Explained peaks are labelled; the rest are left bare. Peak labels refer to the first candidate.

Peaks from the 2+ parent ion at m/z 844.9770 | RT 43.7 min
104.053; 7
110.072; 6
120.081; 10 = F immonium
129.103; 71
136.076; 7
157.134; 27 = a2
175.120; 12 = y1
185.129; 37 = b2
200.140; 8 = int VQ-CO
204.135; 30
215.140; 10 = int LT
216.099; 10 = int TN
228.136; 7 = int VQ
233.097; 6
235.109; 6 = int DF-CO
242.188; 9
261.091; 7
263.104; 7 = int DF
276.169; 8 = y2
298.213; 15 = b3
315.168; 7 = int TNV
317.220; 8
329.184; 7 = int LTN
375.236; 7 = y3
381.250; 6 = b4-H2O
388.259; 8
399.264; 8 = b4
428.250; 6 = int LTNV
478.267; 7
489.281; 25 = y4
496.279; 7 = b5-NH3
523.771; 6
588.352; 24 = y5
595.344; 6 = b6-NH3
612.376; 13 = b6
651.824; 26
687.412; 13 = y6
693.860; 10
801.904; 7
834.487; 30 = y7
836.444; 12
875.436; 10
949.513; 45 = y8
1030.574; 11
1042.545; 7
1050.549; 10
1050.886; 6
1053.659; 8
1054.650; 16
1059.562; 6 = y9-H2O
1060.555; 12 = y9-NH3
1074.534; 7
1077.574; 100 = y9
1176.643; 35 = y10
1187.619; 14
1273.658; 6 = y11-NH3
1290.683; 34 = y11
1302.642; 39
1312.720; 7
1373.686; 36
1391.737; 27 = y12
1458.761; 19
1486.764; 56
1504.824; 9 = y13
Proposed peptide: AILTNVQDFVVNVTR (0.99)
Formula: C75H125N21O23
Precursor error: +8.1 ppm
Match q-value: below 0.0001

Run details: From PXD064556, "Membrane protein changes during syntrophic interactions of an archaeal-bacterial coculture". Species in the dataset: Nitratidesulfovibrio vulgaris str. Hildenborough and Methanococcus maripaludis S2. Conditions of this sample: material: whole cells; medium: CCMA medium, anaerobic, 37 °C; time: stationary phase. Proteins were cut into peptides with trypsin. The peptide ions were fragmented by HCD; the mass spectrometer was Orbitrap Exploris 480.